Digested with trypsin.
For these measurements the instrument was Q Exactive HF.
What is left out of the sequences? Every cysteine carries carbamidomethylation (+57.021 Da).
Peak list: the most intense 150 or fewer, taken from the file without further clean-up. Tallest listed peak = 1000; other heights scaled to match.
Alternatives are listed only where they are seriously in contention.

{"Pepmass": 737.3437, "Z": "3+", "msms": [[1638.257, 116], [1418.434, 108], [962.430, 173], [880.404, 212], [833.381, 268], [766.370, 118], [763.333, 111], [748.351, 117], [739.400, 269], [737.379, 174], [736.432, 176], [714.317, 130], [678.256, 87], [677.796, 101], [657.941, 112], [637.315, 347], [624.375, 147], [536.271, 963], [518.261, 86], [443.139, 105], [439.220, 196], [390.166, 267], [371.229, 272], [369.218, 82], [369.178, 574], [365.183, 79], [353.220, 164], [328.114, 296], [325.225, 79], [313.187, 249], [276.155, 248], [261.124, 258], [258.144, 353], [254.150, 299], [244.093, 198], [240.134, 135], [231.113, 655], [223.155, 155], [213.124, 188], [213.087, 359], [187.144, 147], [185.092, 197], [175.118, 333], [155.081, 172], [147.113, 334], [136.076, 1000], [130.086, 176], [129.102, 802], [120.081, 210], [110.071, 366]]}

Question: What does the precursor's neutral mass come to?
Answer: 2209.009 Da. Working: subtract the proton mass 1.00728 from the m/z, then multiply by 3.

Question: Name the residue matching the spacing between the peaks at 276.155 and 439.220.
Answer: Measured gap 163.065 versus residue mass 163.063: a match to tyrosine (Y).

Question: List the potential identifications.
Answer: KIEPGVDPDDTYNETPYEK 99%

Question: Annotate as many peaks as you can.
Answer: Y immonium 136.076 | y4+ 536.271 | y1-H2O+ 129.102 | int(PGVD) 369.178 | int(DP) 213.087 | y2-H2O+ 258.144 | y5+ 637.315 | y1+ 147.113 | b5-H2O++ 254.150 | int(DPD) 328.114 | b3+ 371.229 | b7+ 739.400 | int(PYE) 390.166 | int(PY) 261.124 | y2+ 276.155 | y7+ 880.404 | int(NE) 244.093 | int(DP-CO) 185.092 | y3+ 439.220 | y1-NH3+ 130.086 | int(PG) 155.081 | b3-H2O+ 353.220 | b6+ 624.375 | b13-NH3++ 714.317 | y6+ 766.370 | y6-H2O+ 748.351 | int(DPDD) 443.139 | y4-H2O+ 518.261

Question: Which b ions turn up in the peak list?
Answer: b3, b6 and b7.